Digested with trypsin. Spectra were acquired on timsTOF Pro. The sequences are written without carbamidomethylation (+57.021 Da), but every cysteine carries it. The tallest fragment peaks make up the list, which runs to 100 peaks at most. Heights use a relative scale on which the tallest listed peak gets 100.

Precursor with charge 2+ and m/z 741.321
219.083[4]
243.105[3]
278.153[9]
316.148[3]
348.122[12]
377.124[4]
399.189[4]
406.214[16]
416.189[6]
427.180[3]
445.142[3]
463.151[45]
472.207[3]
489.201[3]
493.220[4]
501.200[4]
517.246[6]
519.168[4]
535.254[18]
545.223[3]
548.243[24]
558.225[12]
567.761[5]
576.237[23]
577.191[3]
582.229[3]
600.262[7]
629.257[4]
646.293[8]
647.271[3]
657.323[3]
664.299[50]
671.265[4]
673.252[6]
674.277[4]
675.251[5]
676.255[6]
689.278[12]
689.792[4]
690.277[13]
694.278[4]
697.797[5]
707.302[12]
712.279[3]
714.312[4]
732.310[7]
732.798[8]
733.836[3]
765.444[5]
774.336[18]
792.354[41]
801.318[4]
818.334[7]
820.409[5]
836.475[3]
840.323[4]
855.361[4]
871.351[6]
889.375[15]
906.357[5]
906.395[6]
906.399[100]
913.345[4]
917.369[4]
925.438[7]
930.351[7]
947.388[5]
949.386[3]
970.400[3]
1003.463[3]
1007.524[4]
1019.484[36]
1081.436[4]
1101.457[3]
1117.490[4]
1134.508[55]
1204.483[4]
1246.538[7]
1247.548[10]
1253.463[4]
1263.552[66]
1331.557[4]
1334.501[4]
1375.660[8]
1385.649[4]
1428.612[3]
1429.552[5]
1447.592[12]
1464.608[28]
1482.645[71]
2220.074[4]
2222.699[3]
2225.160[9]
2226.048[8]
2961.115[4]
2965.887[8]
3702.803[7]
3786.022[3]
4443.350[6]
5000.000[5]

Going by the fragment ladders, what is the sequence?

The precursor is at m/z 741.321, its charge is 2+, and its neutral mass is 1480.627 Da.

y series, read from the C-terminus, beginning at water plus a proton (19.018):
y2 278.153: +259.135 = a gap (could be K + M, in either order)
y3 406.214: +128.061 = Q
y4 535.254: +129.040 = E
y5 664.299: +129.045 = E
y6 792.354: +128.055 = Q
y7 906.399: +114.045 = N
y8 1019.484: +113.085 = L/I
y9 1134.508: +115.024 = D
y10 1263.552: +129.044 = E
Step from the final y ion to the whole peptide (MH+): 218.08 = a gap (could be A + M(+15.99), or M + S, in either order)

Start at 1.007 (a proton) and follow the b series from the N-terminus:
b2 219.083: +218.076 = a gap (could be A + M(+15.99), or M + S, in either order)
b3 348.122: +129.039 = E
b4 463.151: +115.029 = D
b5 576.237: +113.086 = L/I
b6 690.277: +114.040 = N
b7 818.334: +128.057 = Q
b8 947.388: +129.054 = E
b10 1204.483: +257.095 = a gap (could be C(+57.02) + P, or E + Q, in either order)
Remainder from the last b ion to MH+ minus water: 259.14 = a gap (could be K + M, in either order)

Reading, N- to C-terminus: <218.076>EDLNQEEQ<259.135> (unresolved stretches are given as masses). Leu and Ile weigh the same, so both are written L.

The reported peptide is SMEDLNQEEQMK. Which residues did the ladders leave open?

The gap of 218.076 is SM, calculated 218.073.
The gap of 259.135 is MK, calculated 259.135.
Total: 1480.617 Da calculated, 1480.627 Da from the precursor.

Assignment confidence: 0.99
Peaks accounted for:
219.08	b2
278.15	y2
348.12	b3
406.21	y3
445.14	b4-18
463.15	b4
472.21	int(EDLN)
489.20	int(MEDL)
517.25	y4-18
535.25	y4
548.24	a5
558.23	b5-18
567.76	y9(2+)
576.24	b5
646.29	y5-18
647.27	y5-17
664.30	y5
673.25	b6-17
689.28	y11-17(2+)
690.28	b6
697.80	y11(2+)
732.31	prec-18(2+)
732.80	prec-17(2+)
774.34	y6-18
792.35	y6
801.32	b7-17
818.33	b7
889.38	y7-17
906.40	y7
930.35	b8-17
947.39	b8
1019.48	y8
1117.49	y9-17
1134.51	y9
1204.48	b10
1246.54	y10-17
1247.55	y10-17 13C
1263.55	y10